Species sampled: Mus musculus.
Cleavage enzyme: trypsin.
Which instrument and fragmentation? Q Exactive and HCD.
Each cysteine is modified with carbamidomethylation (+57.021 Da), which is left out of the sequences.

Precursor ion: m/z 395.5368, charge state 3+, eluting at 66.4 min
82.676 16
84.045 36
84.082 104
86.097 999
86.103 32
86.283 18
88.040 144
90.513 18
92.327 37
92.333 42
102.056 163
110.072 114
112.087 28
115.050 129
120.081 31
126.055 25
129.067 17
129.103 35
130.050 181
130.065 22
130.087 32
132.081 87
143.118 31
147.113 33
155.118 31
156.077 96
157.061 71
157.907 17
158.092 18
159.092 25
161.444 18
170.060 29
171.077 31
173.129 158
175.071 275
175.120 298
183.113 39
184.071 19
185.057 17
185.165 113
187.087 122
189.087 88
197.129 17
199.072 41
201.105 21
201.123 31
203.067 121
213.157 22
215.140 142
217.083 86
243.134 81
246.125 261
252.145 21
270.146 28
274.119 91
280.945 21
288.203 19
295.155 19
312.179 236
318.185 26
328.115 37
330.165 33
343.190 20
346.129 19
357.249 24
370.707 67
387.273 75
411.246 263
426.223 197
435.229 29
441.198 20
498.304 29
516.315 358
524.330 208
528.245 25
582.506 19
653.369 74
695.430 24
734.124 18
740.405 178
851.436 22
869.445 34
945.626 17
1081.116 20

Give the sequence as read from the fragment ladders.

With m/z 395.5368 and charge 3+, the precursor has a neutral mass of 1183.589 Da.

With water plus a proton (19.018) as the starting point, the y ladder from the C-terminus reads:
y1 175.120: +156.102 = R
y2 312.179: +137.059 = H
y3 411.246: +99.067 = V
y4 524.330: +113.084 = L/I
y5 653.369: +129.039 = E
y6 740.405: +87.036 = S
y7 869.445: +129.040 = E
From the end of the y ladder to the whole peptide (MH+): 315.15 = a gap of unknown composition

Together the steps give <gap 315.15>ESELVHR, with each open stretch written as its mass. Read L as L or I.

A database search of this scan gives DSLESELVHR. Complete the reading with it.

DSL weighs 315.143, for the gap of 315.15.
Its calculated mass is 1183.583 Da, and the precursor gives 1183.589.

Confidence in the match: confident
Peak labels: 84.05 (imm. E-H2O), 86.10 (imm. L/I), 88.04 (a(1)), 102.06 (imm. E), 110.07 (imm. H), 112.09 (imm. R-NH3), 158.09 (y(1)-NH3), 173.13 (int. SL-CO), 175.07 (a(2)), 175.12 (y(1)), 183.11 (int. SL-H2O), 185.06 (b(2)-H2O), 189.09 (int. ES-CO), 199.07 (int. ES-H2O), 201.12 (int. SL), 203.07 (b(2)), 215.14 (int. LE-CO), 217.08 (int. ES), 243.13 (int. LE), 295.16 (y(2)-NH3), 312.18 (y(2)), 318.19 (y(5)-H2O++), 330.17 (int. SLE), 370.71 (y(6)++), 411.25 (y(3)), 426.22 (y(7)-H2O++), 435.23 (y(7)++), 524.33 (y(4)), 653.37 (y(5)), 740.41 (y(6)), 851.44 (y(7)-H2O), 869.45 (y(7))